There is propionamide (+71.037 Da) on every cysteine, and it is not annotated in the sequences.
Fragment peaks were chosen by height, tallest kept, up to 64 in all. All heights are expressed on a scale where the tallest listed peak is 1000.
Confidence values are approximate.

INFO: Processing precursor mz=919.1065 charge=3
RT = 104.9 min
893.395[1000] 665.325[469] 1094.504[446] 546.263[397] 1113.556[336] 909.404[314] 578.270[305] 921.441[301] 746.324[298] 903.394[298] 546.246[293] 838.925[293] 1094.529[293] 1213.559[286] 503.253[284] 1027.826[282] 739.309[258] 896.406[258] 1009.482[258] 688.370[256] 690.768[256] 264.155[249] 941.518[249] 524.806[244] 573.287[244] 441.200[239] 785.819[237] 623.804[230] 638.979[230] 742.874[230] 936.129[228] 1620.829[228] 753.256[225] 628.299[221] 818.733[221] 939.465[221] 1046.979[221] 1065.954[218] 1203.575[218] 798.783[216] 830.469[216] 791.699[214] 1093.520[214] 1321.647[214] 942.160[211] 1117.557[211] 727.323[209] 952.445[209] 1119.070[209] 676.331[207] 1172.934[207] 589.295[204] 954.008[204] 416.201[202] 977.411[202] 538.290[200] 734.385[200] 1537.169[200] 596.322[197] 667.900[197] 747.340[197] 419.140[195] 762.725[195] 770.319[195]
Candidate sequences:
1. MVDSLVEMLVETSDLSIFCFYSR - probable, 90%
Modified residues: only the fixed ones
Molecular formula: C122H191N27O39S3
Calculated mass: 2754.2955 Da
Share of listed intensity explained: 16%
Bonds covered: 6 of 22
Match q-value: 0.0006
Organism: Homo sapiens
Observed mass: 2754.298 Da
Order not fixed by the main ion series: M1-L5, V6-V10, E11-S13, D14-L15, S16-I17, C19-R23
Peak annotations:
546.263	b5
746.324	y5
893.395	y6
1046.979	y17-H2O 2+
1093.520	y8
1117.557	b10
1321.647	y10

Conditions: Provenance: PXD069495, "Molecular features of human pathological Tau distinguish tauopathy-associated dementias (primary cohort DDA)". Organism of origin: Homo sapiens. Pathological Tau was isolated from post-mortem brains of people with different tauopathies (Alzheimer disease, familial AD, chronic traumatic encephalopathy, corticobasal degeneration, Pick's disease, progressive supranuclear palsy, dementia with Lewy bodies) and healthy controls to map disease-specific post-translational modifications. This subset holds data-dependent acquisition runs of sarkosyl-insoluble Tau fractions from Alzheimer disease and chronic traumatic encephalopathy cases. Experimental condition: material: cerebral cortex; clinical group: Alzheimer disease; extract: sarkosyl-insoluble fraction. The protease used was trypsin. MS instrument: timsTOF Pro.